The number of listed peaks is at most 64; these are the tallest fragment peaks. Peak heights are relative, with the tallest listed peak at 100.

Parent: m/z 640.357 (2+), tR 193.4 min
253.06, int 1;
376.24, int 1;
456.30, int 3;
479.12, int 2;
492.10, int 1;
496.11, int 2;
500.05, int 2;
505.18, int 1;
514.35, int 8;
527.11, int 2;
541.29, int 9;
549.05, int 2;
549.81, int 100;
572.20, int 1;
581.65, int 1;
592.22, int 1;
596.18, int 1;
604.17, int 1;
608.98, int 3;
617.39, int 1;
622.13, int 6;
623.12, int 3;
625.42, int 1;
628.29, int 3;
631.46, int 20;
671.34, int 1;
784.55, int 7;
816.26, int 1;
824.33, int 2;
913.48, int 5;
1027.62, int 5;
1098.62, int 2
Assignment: [TMT6plex]-IITNLENAY
Probability correct: 99%
PTMs: a TMT 6/10/11-plex tag on the N-terminus; Formula: C55[13C]4H95N12[15N]O18; Calculated mass: 1278.7023 Da; Intensity explained: 24%; Bond coverage: 6 of 8; Precursor neutral mass: 1278.699 Da; Order taken from the database: I1-I2, T3-N4
Peak annotations:
  253.06 y2
  456.30 b2
  479.12 y4-NH3
  496.11 y4
  631.46 parent-H2O++
  671.34 b4
  784.55 b5
  913.48 b6
  1027.62 b7
  1098.62 b8

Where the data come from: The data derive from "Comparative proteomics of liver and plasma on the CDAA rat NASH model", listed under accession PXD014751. The biological source of the sample is Rattus norvegicus. Recorded for this sample: strain: Han Wistar (RjHan:WI); time: 12 weeks on diet; diet: CDAA and CSAA animals mixed in one TMT plex. Digestion protease: trypsin. Acquisition: CID on Orbitrap Fusion Lumos. MS2 resolution: low (0.5 m/z tolerance).